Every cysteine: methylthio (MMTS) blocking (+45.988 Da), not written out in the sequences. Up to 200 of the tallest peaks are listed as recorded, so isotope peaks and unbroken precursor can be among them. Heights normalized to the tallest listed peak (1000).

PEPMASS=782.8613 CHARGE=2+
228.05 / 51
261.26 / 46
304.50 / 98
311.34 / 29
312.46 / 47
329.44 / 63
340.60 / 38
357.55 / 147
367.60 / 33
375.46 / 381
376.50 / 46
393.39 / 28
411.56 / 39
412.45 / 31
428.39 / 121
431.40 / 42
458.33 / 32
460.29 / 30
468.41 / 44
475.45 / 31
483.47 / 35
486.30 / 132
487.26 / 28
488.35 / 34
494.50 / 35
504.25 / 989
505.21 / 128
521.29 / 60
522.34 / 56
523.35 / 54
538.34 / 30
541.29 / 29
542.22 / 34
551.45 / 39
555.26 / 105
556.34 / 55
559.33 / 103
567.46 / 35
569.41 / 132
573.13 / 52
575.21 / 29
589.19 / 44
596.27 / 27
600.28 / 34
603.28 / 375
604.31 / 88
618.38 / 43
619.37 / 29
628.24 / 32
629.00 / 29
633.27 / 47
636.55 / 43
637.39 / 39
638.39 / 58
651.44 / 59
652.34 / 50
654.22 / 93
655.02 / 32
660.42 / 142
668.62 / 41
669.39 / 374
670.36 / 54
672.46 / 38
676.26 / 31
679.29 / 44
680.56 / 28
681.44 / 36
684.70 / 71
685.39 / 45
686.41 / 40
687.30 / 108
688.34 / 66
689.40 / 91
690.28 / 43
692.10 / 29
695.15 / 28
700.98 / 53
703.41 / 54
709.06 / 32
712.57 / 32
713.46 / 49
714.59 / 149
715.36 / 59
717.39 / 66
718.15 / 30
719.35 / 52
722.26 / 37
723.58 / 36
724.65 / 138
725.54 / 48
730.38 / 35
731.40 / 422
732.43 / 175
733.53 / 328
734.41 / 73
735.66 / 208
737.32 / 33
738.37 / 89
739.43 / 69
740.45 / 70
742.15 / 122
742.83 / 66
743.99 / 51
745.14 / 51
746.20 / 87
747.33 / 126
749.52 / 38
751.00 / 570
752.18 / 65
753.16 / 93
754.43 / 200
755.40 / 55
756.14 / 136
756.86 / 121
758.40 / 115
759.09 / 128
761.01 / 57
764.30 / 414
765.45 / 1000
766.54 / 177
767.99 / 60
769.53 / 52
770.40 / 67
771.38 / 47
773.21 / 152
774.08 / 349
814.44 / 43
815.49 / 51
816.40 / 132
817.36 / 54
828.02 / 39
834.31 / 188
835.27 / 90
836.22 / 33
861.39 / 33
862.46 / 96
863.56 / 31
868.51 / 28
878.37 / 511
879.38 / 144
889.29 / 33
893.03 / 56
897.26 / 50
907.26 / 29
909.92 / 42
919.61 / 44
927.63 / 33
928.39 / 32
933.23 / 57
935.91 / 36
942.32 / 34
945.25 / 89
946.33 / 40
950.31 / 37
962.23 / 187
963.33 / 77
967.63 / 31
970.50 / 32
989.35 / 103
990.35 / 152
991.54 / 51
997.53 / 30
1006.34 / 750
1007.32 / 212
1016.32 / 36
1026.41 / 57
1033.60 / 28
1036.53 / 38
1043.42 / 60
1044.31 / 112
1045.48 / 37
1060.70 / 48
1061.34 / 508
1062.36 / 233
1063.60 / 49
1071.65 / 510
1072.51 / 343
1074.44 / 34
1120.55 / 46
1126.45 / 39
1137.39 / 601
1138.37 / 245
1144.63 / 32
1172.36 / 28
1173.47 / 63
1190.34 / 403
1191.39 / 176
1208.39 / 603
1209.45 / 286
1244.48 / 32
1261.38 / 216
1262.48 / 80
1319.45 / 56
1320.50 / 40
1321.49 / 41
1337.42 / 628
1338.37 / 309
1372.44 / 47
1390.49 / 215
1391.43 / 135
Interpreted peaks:
228.05  b2
504.25  y4
505.21  y4 M+1
542.22  b5-NH3
559.33  b5
569.41  y9(2+)
603.28  y5
604.31  y5 M+1
669.39  y11(2+)
687.30  b6
731.40  y6
732.43  y6 M+1
733.53  y12(2+)
774.08  p-H2O(2+)
834.31  b7
835.27  b7 M+1
878.37  y7
879.38  y7 M+1
945.25  b8-NH3
946.33  b8-NH3 M+1
962.23  b8
963.33  b8 M+1
989.35  y8-NH3
1006.34  y8
1007.32  y8 M+1
1043.42  b9-H2O
1044.31  b9-NH3
1045.48  b9-NH3 M+1
1061.34  b9
1062.36  b9 M+1
1137.39  y9
1138.37  y9 M+1
1172.36  b10-H2O
1190.34  b10
1191.39  b10 M+1
1208.39  y10
1209.45  y10 M+1
1261.38  b11
1262.48  b11 M+1
1337.42  y11
1338.37  y11 M+1
1372.44  b12-H2O
1390.49  b12
1391.43  b12 M+1
Likeliest peptide: VQEAMQM(+15.99)QVEAER - 99%
Molecular formula: C62H105N19O24S2
Error: +3.8 ppm
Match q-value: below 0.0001
Protein match: Band 7 domain-containing protein (BEMITA_LOCUS877, A0A9P0EXP3)
Stretches of unproven order: none

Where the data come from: Taxonomy: Bemisia tabaci. Experimental condition: material: whole adult insects; medium: cotton seedlings. Digestion protease: trypsin. Mass spectrometer used: LTQ Orbitrap Velos. Fragments were measured at unit resolution, so match them within 0.5 m/z.